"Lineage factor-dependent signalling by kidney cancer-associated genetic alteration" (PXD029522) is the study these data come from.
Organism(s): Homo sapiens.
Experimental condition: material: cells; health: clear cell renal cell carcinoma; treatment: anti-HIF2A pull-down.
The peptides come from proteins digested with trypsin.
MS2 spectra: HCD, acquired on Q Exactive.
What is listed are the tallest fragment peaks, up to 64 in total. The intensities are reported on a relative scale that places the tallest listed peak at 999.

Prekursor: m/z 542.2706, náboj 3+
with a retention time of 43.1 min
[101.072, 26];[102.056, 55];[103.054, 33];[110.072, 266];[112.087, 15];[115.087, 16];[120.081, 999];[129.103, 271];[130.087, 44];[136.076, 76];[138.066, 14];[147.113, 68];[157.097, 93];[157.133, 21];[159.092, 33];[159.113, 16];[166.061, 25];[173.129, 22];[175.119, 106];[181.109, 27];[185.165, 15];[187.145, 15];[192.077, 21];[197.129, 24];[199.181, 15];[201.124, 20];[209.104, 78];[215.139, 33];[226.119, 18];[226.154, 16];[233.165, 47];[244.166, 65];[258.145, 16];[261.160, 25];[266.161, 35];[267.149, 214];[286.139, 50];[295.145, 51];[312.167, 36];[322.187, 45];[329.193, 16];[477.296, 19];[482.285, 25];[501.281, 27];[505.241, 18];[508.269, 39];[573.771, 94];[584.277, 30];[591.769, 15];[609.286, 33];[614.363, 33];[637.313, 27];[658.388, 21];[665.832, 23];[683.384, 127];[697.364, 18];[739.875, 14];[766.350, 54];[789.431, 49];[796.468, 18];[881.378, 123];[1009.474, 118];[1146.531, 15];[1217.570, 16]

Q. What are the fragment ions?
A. 175.119 is y1+, 322.187 is y2+, 508.269 is y3+, 637.313 is y4+, 766.350 is y5+, 881.378 is y6+, 1009.474 is y7+, 505.241 is y7++, 1146.531 is y8+, 573.771 is y8++, 1217.570 is y9+, 609.286 is y9++, 665.832 is y10++, 295.145 is b2+, 267.149 is a2+, 181.109 is int(AH-CO), 209.104 is int(AH), 233.165 is int(FL-CO), 261.160 is int(FL), 266.161 is int(HK), 102.056 is imm E, 110.072 is imm H, 112.087 is imm R-NH3, 120.081 is imm F, 159.092 is imm W

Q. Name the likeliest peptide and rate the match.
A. FFLAHKDEEWFR [firm]

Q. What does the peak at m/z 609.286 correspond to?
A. Assignment for m/z 609.286: y9++, i.e. the last 9 residues (AHKDEEWFR), charge 2+.